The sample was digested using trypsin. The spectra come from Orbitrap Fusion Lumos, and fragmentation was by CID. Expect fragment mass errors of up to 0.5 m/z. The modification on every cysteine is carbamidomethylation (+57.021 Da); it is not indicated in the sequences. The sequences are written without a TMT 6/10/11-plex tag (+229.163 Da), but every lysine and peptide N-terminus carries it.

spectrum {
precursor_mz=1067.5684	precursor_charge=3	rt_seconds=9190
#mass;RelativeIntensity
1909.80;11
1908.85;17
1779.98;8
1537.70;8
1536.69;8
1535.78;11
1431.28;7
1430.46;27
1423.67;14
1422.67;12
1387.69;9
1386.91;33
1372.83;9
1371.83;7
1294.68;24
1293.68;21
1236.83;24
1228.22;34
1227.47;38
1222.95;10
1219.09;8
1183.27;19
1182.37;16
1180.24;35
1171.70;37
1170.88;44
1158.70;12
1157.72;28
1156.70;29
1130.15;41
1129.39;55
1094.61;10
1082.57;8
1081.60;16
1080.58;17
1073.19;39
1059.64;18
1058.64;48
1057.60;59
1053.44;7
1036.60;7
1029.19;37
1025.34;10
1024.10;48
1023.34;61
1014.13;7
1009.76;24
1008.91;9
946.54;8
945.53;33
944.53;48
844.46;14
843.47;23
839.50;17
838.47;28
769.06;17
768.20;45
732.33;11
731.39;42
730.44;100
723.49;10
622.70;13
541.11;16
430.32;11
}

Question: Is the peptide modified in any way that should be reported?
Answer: No reportable modification.

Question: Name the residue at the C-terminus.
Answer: The residue is arginine (R).

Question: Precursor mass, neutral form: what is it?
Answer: Subtract 1.00728 from the m/z and multiply the result by 3: 3199.683 Da.

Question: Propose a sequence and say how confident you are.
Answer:
1. ISPPVDLEYQYMLEHVITLPSAAQTR (prob. 0.99)

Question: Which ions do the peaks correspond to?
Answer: y7 at 730.44; y8 at 843.47; y9 at 944.53; y10 at 1057.60; y11 at 1156.70; y12 at 1293.68; y13 at 1422.67; y14 at 1535.78; y20^2 at 1182.37; b2 at 430.32; b5 at 723.49; b6 at 838.47; b8 at 1080.58; b10 at 1371.83; b15^2 at 1023.34; b17^2 at 1129.39; b15-18^2 at 1014.13; y14^2 or b11^2 at 768.20; y7 isotope at 731.39; b6 isotope at 839.50; y8 isotope at 844.46; y9 isotope at 945.53; y10 isotope at 1058.64; y14 isotope at 1536.69

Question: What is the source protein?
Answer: Kinetochore-associated protein 1 (KNTC1, P50748), residues 1565 to 1590.

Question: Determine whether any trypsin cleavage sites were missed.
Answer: Missed sites: 0.

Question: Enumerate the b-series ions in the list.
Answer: b2, b5, b6, b8, b10, b15 and b17.